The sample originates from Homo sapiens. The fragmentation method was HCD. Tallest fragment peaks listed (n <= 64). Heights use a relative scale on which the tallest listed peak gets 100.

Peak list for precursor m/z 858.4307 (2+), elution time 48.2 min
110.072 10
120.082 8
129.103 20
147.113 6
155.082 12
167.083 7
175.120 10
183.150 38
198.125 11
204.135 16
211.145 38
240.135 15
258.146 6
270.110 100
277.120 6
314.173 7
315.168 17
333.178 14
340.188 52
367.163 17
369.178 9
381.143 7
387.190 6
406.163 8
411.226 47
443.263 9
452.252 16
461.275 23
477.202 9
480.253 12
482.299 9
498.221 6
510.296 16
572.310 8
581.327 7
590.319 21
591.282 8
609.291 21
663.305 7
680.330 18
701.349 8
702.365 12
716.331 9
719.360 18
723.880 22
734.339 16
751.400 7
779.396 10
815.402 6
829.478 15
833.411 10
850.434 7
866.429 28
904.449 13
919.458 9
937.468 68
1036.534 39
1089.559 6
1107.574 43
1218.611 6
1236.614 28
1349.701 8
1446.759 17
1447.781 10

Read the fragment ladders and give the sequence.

Taking the precursor at m/z 858.4307 with its charge of 2+, we get a neutral mass of 1714.847 Da.

y series, C-terminal end first, starting from the mass of water plus a proton (19.018):
y1 147.113: +128.095 = K
y2 204.135: +57.022 = G
y3 333.178: +129.043 = E
y4 461.275: +128.097 = K
y5 590.319: +129.044 = E
y6 719.360: +129.041 = E
y7 866.429: +147.069 = F
y8 937.468: +71.039 = A
y9 1036.534: +99.066 = V
y10 1107.574: +71.040 = A
y11 1236.614: +129.040 = E
y12 1349.701: +113.087 = L/I
y13 1446.759: +97.058 = P
MH+ minus the last y ion: 269.10 = a gap, not read here

We read the b series from the N-terminus, starting from a proton (1.007):
b2 155.082: +154.075 = a gap (could be G + P, in either order)
b3 270.110: +115.028 = D
b4 367.163: +97.053 = P
b5 480.253: +113.090 = L/I
b6 609.291: +129.038 = E
b7 680.330: +71.039 = A
b8 779.396: +99.066 = V
b9 850.434: +71.038 = A

What the steps support is <gap 154.075>DPLEAVAFEEKEGK; they leave the rest open. L stands for leucine or isoleucine, which have the same mass.

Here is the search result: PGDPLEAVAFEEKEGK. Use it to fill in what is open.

PG weighs 154.074, for the gap of 154.075.
Total: 1714.841 Da calculated, 1714.847 Da from the precursor.

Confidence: 99%
Explained peaks: 120.082: F immonium; 129.103: y1-H2O; 147.113: y1; 155.082: b2; 183.150: internal-PL-CO; 204.135: y2; 211.145: internal-PL; 240.135: internal-EK-H2O; 258.146: internal-EK; 270.110: b3; 277.120: internal-FE; 314.173: internal-LEA; 315.168: y3-H2O; 333.178: y3; 340.188: internal-PLE; 367.163: b4; 369.178: internal-EEK-H2O; 387.190: internal-EEK; 406.163: internal-FEE; 411.226: internal-PLEA; 443.263: y4-H2O; 452.252: a5; 461.275: y4; 477.202: internal-AFEE; 480.253: b5; 510.296: internal-PLEAV; 572.310: y5-H2O; 590.319: y5; 591.282: b6-H2O; 609.291: b6; 680.330: b7; 701.349: y6-H2O; 719.360: y6; 723.880: y13 2+; 751.400: a8; 779.396: b8; 850.434: b9; 866.429: y7; 919.458: y8-H2O; 937.468: y8; 1036.534: y9; 1089.559: y10-H2O; 1107.574: y10; 1218.611: y11-H2O; 1236.614: y11; 1349.701: y12; 1446.759: y13